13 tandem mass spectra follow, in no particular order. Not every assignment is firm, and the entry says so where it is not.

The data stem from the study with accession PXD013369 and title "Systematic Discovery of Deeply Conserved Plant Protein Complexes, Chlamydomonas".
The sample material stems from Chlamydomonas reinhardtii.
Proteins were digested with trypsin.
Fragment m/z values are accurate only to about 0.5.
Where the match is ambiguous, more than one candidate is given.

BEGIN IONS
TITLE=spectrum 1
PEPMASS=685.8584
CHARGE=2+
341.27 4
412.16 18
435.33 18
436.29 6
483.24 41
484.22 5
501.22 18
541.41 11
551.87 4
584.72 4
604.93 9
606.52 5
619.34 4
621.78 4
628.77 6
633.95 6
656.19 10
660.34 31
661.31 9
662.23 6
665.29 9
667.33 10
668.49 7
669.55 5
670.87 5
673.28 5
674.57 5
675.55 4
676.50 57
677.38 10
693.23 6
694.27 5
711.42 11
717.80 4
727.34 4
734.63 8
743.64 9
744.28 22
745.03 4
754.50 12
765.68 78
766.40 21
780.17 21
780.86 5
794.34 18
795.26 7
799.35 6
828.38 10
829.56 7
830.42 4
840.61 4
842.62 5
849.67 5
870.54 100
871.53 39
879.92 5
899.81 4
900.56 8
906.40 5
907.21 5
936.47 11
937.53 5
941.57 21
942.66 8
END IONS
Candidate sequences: {"ETAGAAPLPQPYR": "likely"}
Fragment ions: {"870.54": "y7", "676.50": "precursor-H2O²⁺", "483.24": "b6-H2O", "871.53": "y7 M+1", "660.34": "y5", "941.57": "y8", "435.33": "y3", "412.16": "b5-H2O", "501.22": "b6", "936.47": "b10", "711.42": "b8", "661.31": "y5 M+1", "942.66": "y8 M+1", "436.29": "y3 M+1", "937.53": "b10 M+1", "484.22": "b6-H2O M+1", "341.27": "b4-H2O"}

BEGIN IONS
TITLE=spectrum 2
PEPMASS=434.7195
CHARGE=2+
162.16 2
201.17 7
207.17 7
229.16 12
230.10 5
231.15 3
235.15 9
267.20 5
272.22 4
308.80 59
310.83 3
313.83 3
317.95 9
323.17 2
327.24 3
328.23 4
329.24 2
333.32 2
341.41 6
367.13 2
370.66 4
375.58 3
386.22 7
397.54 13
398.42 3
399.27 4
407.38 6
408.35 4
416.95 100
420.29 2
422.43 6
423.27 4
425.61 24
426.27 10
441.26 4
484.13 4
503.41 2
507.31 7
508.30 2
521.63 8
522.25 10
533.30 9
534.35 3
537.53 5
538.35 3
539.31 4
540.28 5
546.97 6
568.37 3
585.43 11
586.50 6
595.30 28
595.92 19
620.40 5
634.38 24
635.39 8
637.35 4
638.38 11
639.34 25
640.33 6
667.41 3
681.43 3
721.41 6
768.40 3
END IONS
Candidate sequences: {"FSTFNPR": "likely"}
Fragment ions: {"308.80": "y5-H2O²⁺", "634.38": "y5", "425.61": "precursor-H2O²⁺", "533.30": "y4", "317.95": "y5²⁺ or b3-H2O", "235.15": "b2", "635.39": "y5 M+1", "386.22": "y3", "207.17": "a2", "721.41": "y6", "272.22": "y2", "534.35": "y4 M+1"}

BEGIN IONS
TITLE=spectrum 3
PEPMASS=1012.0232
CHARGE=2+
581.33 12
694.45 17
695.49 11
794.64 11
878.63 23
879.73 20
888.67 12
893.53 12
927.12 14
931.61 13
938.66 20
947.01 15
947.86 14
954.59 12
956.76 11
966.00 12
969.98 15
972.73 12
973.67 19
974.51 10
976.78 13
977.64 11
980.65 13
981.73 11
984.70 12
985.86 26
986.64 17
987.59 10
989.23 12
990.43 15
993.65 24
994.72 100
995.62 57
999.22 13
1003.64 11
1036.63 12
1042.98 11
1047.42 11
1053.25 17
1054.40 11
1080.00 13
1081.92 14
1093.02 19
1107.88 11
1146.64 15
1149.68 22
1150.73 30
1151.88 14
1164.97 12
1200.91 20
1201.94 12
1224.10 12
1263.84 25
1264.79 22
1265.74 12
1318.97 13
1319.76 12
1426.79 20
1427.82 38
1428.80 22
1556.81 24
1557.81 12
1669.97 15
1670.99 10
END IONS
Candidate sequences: none found

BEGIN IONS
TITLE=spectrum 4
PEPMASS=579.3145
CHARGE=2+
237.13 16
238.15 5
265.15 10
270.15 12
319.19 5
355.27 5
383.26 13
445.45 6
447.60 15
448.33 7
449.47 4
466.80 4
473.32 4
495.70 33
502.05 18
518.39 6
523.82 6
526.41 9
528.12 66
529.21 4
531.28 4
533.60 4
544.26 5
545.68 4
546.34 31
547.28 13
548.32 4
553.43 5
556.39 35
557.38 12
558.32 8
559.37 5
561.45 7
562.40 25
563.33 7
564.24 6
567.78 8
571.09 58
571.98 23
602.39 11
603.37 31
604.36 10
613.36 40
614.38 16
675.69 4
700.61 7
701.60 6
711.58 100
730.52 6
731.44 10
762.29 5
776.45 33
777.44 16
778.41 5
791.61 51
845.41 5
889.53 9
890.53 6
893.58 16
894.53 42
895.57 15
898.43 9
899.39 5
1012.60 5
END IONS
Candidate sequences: {"TYYQASALLK": "toss-up"}
Fragment ions: {"556.39": "b4", "893.58": "y8", "237.13": "a2", "447.60": "y8²⁺", "557.38": "b4 M+1", "602.39": "y6", "265.15": "b2", "898.43": "b8", "730.52": "y7", "355.27": "y3-H2O", "899.39": "b8 M+1", "531.28": "y5"}

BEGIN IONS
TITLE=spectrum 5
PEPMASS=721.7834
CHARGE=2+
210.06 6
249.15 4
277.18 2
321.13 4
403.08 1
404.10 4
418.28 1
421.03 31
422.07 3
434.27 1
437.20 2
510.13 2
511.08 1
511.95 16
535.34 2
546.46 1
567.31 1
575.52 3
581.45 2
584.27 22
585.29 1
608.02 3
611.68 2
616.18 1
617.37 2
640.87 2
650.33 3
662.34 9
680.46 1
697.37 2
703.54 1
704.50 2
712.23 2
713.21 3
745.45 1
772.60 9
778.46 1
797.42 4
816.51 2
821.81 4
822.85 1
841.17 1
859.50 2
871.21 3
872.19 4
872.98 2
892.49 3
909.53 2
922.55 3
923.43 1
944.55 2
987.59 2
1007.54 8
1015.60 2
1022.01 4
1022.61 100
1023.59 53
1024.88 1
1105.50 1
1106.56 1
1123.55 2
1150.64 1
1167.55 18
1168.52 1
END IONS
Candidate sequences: unknown

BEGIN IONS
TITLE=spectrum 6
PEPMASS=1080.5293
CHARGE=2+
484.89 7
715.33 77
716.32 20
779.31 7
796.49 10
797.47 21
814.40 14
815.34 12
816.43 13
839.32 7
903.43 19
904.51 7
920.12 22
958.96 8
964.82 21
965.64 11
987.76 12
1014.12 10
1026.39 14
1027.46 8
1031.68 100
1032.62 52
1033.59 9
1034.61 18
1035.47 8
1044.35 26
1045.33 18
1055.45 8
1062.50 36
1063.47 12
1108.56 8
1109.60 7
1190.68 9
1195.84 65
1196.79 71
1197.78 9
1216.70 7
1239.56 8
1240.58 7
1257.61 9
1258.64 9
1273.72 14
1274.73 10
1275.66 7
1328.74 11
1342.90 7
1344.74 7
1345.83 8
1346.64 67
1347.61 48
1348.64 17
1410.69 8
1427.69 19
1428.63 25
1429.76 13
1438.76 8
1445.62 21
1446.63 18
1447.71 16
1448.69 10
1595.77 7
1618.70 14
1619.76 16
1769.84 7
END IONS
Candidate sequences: {"SVLLEGNTPSQMSTPNLDEK": "very likely"}
Explained intensity: 44%
Fragment ions: {"715.33": "y6", "1346.64": "y12", "1347.61": "y12 M+1", "1428.63": "b14-NH3", "1445.62": "b14", "797.47": "b8-NH3", "716.32": "y6 M+1", "1427.69": "b14-H2O", "903.43": "y8", "1446.63": "b14 M+1", "1034.61": "y9", "1619.76": "y15 M+1", "1447.71": "y13", "814.40": "b8", "1618.70": "y15", "1429.76": "b14-NH3 M+1", "816.43": "y7", "987.76": "y18²⁺", "1448.69": "y13 M+1", "796.49": "b8-H2O", "1257.61": "b12", "1108.56": "b11-H2O", "1035.47": "y9 M+1", "1239.56": "b12-H2O", "904.51": "y8 M+1", "1769.84": "b17", "1344.74": "b13"}

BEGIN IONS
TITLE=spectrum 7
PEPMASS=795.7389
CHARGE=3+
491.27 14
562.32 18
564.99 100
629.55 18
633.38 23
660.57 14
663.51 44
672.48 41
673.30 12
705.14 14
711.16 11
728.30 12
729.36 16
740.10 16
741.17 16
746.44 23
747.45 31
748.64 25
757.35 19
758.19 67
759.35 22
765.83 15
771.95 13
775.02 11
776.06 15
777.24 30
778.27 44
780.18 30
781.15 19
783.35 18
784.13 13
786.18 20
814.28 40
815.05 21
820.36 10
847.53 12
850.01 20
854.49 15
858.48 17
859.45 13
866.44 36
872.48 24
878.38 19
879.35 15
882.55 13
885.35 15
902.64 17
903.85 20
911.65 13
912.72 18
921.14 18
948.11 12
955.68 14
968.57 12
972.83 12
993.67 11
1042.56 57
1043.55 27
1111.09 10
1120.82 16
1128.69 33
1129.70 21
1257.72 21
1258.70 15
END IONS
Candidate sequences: {"AGGPVDMMLGIGGTPEGVIAAC[+57.0215]ALK": "very likely"}
Explained intensity: 42%
Fragment ions: {"564.99": "y11²⁺", "1042.56": "b11", "663.51": "y14-H2O²⁺", "672.48": "y14²⁺", "814.28": "y17²⁺", "1128.69": "y11", "1043.55": "b11 M+1", "872.48": "b9", "633.38": "y6", "746.44": "y7", "1129.70": "y11 M+1", "1257.72": "b14", "757.35": "y16²⁺", "562.32": "y5", "912.72": "b20²⁺", "629.55": "b14²⁺", "902.64": "y9", "1258.70": "b14 M+1", "491.27": "y4", "948.11": "b21²⁺", "820.36": "b18²⁺"}

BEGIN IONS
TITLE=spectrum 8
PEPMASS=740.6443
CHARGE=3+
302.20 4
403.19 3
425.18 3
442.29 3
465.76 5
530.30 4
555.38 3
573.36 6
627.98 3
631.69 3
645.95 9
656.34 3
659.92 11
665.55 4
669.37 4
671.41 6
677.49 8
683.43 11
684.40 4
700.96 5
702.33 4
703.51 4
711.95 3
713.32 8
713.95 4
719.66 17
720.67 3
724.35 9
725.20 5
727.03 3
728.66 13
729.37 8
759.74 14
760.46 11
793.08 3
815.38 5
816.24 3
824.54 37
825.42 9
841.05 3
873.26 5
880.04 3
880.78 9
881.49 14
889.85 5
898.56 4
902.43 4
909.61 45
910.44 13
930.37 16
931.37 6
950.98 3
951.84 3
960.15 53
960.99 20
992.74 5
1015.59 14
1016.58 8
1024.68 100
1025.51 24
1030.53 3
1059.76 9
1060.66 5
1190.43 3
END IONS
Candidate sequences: {"TAETGLEAEKMEGGM[+15.9949]EDM[+15.9949]MK": "toss-up", "TAETGLEAEKMEGGM[+15.9949]EDMM[+15.9949]K": "toss-up"}
Fragment ions (first sequence): {"1024.68": "y18²⁺", "960.15": "y17²⁺", "909.61": "y16²⁺", "824.54": "y14²⁺", "930.37": "y8", "759.74": "y13²⁺", "1015.59": "y18-H2O²⁺", "659.92": "y11²⁺", "683.43": "y18³⁺", "645.95": "b12²⁺", "724.35": "y12²⁺", "880.78": "y15²⁺", "931.37": "y8 M+1", "573.36": "b6", "873.26": "y7", "902.43": "b9", "898.56": "b17²⁺", "302.20": "b3", "702.33": "b7", "669.37": "y5", "1190.43": "y10", "425.18": "y3", "403.19": "b4", "841.05": "b16²⁺", "1030.53": "b10", "442.29": "b5-H2O"}

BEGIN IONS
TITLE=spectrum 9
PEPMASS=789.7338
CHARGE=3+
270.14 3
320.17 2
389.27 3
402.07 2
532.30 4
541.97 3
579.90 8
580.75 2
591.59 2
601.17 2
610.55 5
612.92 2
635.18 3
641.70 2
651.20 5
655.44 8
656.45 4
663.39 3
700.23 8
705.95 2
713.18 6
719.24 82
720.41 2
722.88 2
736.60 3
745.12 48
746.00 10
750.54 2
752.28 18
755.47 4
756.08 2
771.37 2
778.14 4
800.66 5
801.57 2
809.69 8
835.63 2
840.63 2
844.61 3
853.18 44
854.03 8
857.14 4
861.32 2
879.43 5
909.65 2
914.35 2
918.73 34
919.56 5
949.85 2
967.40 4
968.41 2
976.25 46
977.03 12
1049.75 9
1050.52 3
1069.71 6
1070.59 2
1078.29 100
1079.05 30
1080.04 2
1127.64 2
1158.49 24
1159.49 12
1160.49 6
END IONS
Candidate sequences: {"LVGFDMSEPTAHNQGKPQAIAR": "near certain"}
Explained intensity: 66%
Fragment ions: {"1078.29": "y20²⁺", "719.24": "y20³⁺", "745.12": "y14²⁺", "976.25": "y18²⁺ or b9", "853.18": "y16²⁺", "918.73": "y17²⁺", "752.28": "y21³⁺", "1049.75": "y19²⁺", "809.69": "y15²⁺", "655.44": "y6", "610.55": "y11²⁺", "879.43": "b8", "857.14": "b16²⁺", "532.30": "b5", "656.45": "y6 M+1", "663.39": "b6", "270.14": "b3", "861.32": "b8-H2O", "1127.64": "y21²⁺"}

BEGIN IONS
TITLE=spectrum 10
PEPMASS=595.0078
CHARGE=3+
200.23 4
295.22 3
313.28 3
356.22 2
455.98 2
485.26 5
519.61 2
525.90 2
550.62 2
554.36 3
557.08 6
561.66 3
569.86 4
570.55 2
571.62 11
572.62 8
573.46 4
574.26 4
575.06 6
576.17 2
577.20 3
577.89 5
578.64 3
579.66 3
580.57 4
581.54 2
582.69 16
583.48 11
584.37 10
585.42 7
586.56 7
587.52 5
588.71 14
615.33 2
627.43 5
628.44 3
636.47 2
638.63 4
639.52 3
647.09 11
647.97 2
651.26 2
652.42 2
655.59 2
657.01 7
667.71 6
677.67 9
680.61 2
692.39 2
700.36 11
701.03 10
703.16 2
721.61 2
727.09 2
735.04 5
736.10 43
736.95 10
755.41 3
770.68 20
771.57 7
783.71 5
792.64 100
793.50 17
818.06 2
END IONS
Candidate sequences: {"AKLASSAAASAVKPNTPAK": "near certain"}
Explained intensity: 36%
Fragment ions: {"792.64": "y17²⁺", "736.10": "y16²⁺", "571.62": "y18³⁺", "700.36": "b8 or y15²⁺", "313.28": "b3", "755.41": "y7"}

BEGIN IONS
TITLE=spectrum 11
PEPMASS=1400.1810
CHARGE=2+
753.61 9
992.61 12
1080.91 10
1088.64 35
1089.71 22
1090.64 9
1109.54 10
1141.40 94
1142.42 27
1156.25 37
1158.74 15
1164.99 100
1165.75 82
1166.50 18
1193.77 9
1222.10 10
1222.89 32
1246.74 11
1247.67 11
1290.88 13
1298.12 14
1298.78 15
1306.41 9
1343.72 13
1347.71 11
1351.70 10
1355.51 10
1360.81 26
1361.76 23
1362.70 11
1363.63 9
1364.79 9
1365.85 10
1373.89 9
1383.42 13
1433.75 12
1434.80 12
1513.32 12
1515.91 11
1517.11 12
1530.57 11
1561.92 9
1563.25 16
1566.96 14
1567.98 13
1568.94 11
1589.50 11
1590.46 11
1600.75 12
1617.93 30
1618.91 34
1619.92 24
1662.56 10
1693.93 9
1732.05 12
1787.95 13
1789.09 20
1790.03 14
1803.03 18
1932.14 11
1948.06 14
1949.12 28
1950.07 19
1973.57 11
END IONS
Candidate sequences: {"AGLDDPAIVC[+57.0215]GIGSINGTPFMMIGHQK": "very likely"}
Explained intensity: 30%
Fragment ions: {"1164.99": "y22²⁺", "1088.64": "y9", "1618.91": "y15 M+1", "1617.93": "y15", "1360.81": "y12", "1361.76": "y12 M+1", "1089.71": "y9 M+1", "1948.06": "y18", "1343.72": "y12-NH3", "1787.95": "y17", "1246.74": "y11", "1080.91": "y20²⁺", "1364.79": "y26²⁺", "1693.93": "b18-H2O", "753.61": "b8"}

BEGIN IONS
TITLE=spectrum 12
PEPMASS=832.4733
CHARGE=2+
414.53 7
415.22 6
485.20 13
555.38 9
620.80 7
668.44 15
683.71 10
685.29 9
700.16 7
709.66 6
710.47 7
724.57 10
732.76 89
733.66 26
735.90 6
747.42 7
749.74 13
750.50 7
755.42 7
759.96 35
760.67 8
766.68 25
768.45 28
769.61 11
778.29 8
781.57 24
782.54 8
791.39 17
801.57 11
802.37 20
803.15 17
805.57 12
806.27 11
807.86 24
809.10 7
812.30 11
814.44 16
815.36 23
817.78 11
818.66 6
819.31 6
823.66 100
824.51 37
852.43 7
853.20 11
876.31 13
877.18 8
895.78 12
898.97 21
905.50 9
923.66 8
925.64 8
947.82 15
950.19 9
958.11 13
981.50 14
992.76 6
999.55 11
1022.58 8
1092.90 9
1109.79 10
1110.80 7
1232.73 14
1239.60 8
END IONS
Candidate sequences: {"EAPKEEAKPAKAPVAK": "very likely"}
Explained intensity: 29%
Fragment ions: {"823.66": "precursor-H2O²⁺", "732.76": "y14²⁺", "781.57": "y8", "1232.73": "b12-H2O", "485.20": "y5", "1109.79": "y11", "555.38": "b5 or y11²⁺", "782.54": "y8 M+1", "755.42": "b7", "1110.80": "y11 M+1"}

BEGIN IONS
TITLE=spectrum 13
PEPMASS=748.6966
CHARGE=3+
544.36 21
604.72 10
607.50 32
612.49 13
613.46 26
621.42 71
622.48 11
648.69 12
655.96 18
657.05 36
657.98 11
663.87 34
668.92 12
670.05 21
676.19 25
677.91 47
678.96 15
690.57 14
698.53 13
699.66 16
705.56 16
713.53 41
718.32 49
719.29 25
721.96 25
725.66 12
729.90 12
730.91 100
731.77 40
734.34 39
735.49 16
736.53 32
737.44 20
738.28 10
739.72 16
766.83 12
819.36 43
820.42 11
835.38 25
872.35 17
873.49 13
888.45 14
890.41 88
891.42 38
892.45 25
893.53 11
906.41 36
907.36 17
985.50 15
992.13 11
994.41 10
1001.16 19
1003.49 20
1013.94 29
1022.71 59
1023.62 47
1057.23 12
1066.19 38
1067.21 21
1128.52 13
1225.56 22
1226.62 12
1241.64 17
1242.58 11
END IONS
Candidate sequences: {"ISGGFM[+15.9949]EFDKLIATPDMMPK": "near certain"}
Explained intensity: 38%
Fragment ions: {"890.41": "y8", "621.42": "y5 or b11²⁺", "1022.71": "y18²⁺", "718.32": "y6", "677.91": "b12²⁺", "819.36": "y7", "713.53": "b13²⁺", "1066.19": "y19²⁺", "891.42": "y8 M+1", "719.29": "y6 M+1", "1003.49": "y9", "1001.16": "b18²⁺", "872.35": "y8-H2O", "1241.64": "b11", "1128.52": "b10", "820.42": "y7 M+1", "1242.58": "b11 M+1"}